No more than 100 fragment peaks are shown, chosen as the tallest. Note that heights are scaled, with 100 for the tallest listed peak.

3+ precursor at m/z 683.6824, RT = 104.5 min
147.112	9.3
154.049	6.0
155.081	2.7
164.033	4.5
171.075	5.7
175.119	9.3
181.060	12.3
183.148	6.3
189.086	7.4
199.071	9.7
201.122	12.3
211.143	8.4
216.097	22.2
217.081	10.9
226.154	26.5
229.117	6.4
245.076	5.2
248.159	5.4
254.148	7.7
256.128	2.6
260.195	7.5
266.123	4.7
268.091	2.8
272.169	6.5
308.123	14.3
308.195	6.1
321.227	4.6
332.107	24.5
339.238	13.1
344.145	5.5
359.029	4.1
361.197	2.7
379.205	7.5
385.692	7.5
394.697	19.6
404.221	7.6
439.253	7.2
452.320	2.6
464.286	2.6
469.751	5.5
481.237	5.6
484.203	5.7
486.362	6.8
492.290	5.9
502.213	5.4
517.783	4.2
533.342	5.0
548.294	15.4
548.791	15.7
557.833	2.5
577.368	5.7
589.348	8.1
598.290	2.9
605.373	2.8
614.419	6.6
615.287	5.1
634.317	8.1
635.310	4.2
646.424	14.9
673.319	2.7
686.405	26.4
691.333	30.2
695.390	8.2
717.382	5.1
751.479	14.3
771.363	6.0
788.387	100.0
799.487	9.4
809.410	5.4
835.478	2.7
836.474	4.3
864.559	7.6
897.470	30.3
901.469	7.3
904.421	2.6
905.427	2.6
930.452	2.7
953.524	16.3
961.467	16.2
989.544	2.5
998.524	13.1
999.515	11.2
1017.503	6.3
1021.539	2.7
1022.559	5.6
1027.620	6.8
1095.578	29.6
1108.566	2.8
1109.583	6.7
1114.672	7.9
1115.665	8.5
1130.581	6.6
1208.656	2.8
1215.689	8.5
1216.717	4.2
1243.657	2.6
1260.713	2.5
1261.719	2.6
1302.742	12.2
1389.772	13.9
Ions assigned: y1 +K = 147.112; y2 +L = 260.195; y4 +LL = 486.362; y5 +Q = 614.419; y6 +H = 751.479; y7 +L = 864.559; y8 +Y = 1027.620; y9 +S = 1114.672; y9^2 = 557.833; y10 +T = 1215.689; y11 +S = 1302.742; y12 +S = 1389.772; y12^2 = 695.390; b2 +SQ = 216.097; b2-NH3 = 199.071
Match: SQSEDLSSTSYLHQLLLK - 90%
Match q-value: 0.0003
Protein's organism: Mytilus edulis
Observed mass: 2048.025 Da
Order taken from the database: S1-Q2, S3-L6
Likely co-fragmented peptide: GTIDDIPKLPPLPGTETQR, charge 3, m/z 683.37; its peaks: y1 = 175.119; y3 = 404.221; b5 = 502.213; y5 = 634.317; y6 = 691.333; y7 = 788.387; y8 = 901.469; b9 = 953.524; y9 = 998.524; y10 = 1095.578; y11 = 1208.656; b12 = 1260.713

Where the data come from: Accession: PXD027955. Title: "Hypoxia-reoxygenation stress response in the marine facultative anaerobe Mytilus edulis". Species of origin: Mytilus edulis. Recorded for this sample: material: digestive gland mitochondria; extract: phosphoprotein enrichment; treatment: hypoxia-reoxygenation (10 min anoxia, 15 min reoxygenation). Protein cleavage by trypsin. The experiment used Q Exactive as its mass spectrometer.